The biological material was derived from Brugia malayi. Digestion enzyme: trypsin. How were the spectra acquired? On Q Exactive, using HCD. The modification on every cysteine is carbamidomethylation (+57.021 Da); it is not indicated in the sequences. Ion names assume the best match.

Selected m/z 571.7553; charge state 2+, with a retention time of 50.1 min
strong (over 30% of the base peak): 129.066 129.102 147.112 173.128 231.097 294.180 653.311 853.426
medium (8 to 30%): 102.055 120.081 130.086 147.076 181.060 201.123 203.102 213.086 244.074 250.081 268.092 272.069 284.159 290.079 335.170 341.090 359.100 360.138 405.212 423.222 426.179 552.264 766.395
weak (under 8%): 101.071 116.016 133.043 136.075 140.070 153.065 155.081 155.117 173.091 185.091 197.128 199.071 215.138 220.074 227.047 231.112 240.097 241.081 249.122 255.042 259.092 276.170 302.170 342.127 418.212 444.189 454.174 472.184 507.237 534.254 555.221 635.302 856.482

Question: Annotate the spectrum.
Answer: 147.112: y1, 294.180: y2, 423.222: y3, 552.264: y4, 653.311: y5, 766.395: y6, 853.426: y7, 507.237: y8^2, 290.079: b2, 129.102: y1-H2O, 130.086: y1-NH3, 276.170: y2-H2O, 405.212: y3-H2O, 534.254: y4-H2O, 635.302: y5-H2O, 418.212: y7-H2O^2, 272.069: b2-H2O, 359.100: b3-H2O, 472.184: b4-H2O, 102.055: a1, 173.128: internal-SI-CO, 197.128: internal-IT-H2O, 201.123: internal-SI, 203.102: internal-TE-CO, 213.086: internal-TE-H2O, 215.138: internal-IT, 231.097: internal-TE, 241.081: internal-EE-H2O, 259.092: internal-EE, 284.159: internal-SIT-H2O, 302.170: internal-SIT, 342.127: internal-TEE-H2O, 360.138: internal-TEE, 120.081: F immonium, 133.043: C(cam) immonium

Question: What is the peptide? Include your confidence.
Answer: ECSITEEFK [secure, 99%]